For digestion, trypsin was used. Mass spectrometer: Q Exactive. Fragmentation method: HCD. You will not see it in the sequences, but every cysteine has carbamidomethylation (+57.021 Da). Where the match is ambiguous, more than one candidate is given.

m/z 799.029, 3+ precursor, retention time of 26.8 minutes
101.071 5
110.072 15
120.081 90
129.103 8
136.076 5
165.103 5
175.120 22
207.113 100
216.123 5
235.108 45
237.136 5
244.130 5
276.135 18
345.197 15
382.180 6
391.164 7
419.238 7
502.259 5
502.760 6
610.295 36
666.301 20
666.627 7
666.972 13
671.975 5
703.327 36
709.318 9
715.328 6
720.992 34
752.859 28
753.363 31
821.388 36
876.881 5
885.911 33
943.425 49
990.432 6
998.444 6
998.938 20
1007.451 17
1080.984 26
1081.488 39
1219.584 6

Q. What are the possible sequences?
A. {"SFFQDEHVADSENAENRPFR": "very strong"}

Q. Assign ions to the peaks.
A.
m/z 101.07: immonium Q
m/z 110.07: immonium H
m/z 120.08: immonium F
m/z 175.12: y1
m/z 207.11: a2
m/z 235.11: b2
m/z 237.14: internal-HV
m/z 276.14: internal-FQ
m/z 345.20: y5²⁺
m/z 382.18: b3
m/z 391.16: internal-FQD
m/z 419.24: y3
m/z 502.26: y8²⁺
m/z 502.76: y8²⁺ M+1
m/z 610.30: y10²⁺
m/z 671.98: y17³⁺
m/z 703.33: y12²⁺
m/z 720.99: y18³⁺
m/z 752.86: y13²⁺
m/z 753.36: y13²⁺ M+1
m/z 821.39: y14²⁺
m/z 885.91: y15²⁺
m/z 943.43: y16²⁺
m/z 990.43: b8
m/z 998.44: y17-H2O²⁺
m/z 998.94: y17-NH3²⁺
m/z 1007.45: y17²⁺
m/z 1080.98: y18²⁺
m/z 1081.49: y18²⁺ M+1
m/z 1219.58: y10